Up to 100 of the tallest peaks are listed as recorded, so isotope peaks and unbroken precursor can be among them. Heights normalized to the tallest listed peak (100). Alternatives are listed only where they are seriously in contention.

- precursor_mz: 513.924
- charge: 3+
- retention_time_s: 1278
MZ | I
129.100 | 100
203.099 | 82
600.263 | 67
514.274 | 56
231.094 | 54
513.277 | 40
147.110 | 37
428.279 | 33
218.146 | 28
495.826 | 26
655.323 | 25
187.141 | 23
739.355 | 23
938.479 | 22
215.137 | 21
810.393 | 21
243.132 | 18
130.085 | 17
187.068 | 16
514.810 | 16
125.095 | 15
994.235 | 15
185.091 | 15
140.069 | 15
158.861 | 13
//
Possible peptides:
#1 TELEEAKTQEYAK	90%
Modifications: none | Monoisotopic mass: 1538.7464 Da | Bond coverage: 5 of 12 | Order not fixed by the main ion series: T1-E2, L3-E5, A6-K7, T8-Y11
Ion assignments: 129.100 -> y1-H2O; 130.085 -> y1-NH3; 147.110 -> y1; 203.099 -> a2; 215.137 -> int. EL-CO; 218.146 -> y2; 231.094 -> b2; 243.132 -> int. EL; 655.323 -> y11(2+); 739.355 -> y6; 938.479 -> y8

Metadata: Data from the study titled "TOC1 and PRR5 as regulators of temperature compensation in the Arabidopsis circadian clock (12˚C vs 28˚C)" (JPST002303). Origin (species): Arabidopsis thaliana. Protease for the digest: trypsin. Tandem mass spectra were obtained on Orbitrap Exploris 480 by means of HCD fragmentation.